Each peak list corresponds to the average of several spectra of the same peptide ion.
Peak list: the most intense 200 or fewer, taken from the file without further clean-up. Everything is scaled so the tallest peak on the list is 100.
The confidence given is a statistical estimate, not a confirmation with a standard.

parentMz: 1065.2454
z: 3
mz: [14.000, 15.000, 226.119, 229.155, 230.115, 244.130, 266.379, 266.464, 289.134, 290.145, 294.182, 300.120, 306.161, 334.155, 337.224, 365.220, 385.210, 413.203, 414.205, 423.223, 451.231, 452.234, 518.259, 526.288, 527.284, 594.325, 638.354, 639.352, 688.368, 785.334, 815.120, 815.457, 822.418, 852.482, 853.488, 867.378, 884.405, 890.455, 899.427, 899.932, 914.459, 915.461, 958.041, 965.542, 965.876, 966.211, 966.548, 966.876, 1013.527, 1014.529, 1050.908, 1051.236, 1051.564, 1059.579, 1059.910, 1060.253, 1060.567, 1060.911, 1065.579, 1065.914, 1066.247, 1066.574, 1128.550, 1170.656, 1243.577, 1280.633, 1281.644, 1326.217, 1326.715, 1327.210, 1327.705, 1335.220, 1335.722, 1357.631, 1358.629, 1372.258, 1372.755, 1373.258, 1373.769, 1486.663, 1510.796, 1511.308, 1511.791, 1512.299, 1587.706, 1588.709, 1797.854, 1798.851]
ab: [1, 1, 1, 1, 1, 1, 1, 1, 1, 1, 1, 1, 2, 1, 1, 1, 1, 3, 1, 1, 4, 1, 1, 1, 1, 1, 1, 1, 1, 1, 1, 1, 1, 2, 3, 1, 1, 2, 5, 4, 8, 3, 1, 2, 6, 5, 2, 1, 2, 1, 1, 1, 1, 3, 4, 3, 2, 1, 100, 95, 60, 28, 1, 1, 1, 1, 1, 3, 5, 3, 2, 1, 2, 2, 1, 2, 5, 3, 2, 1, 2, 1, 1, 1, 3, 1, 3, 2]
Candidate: PSDLIPELQGRLPIRVELQALTTSDFER
Confidence: possible
Annotated peaks: 451.231 [y3] | 226.119 [y3++] | 965.542 [y25+++] | 300.120 [b3] | 413.203 [b4] | 526.288 [b5] | 1372.258 [b25++] | 1326.217 [y23-NH3++] | 385.210 [a4] | 1059.579 [precursor-NH3+++] | 414.205 [b4 iso1] | 452.234 [y3 iso1] | 965.876 [y25+++ iso1] | 966.211 [y25+++ iso2] | 966.548 [y25+++ iso3] | 1059.910 [precursor-NH3+++ iso1] | 1060.253 [precursor-NH3+++ iso2] | 1326.715 [y23-NH3++ iso1] | 1327.210 [y23-NH3++ iso2] | 1327.705 [y23-NH3++ iso3] | 1372.755 [b25++ iso1] | 1373.258 [b25++ iso2] | 1373.769 [b25++ iso3]

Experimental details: Species of origin: Escherichia coli. Fragmentation | HCD.